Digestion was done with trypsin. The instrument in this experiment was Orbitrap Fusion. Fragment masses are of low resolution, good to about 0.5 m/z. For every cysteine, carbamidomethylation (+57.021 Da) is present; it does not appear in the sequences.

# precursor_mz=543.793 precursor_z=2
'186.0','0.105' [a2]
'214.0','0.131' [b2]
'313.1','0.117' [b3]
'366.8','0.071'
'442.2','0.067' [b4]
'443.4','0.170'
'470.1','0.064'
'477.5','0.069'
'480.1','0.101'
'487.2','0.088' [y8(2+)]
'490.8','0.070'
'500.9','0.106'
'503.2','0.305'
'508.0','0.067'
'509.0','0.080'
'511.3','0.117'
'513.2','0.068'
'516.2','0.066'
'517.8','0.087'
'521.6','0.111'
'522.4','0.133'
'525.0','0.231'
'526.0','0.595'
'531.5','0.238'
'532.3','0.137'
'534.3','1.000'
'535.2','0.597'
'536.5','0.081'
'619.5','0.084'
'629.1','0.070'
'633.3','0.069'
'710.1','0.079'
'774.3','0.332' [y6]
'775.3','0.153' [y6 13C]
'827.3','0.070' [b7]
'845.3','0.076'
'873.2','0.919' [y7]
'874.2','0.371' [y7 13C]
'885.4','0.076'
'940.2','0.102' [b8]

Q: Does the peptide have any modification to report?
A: No modification to report.

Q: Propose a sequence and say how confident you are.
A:
  NVVEQEQLK (98%)

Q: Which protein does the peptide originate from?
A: ArsA/GET3 Anion-transporting ATPase-like domain-containing protein (KP509_28G009500, A0A8T2RBK8), residues 18 to 26 (other genes whose proteins hold it: 1).

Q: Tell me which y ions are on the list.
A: y6, y7 and y8.

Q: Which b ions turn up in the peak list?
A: b2, b3, b4, b7 and b8.

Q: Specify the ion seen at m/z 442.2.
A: The peak at m/z 442.2 is b4: the first 4 residues (NVVE), charge 1+.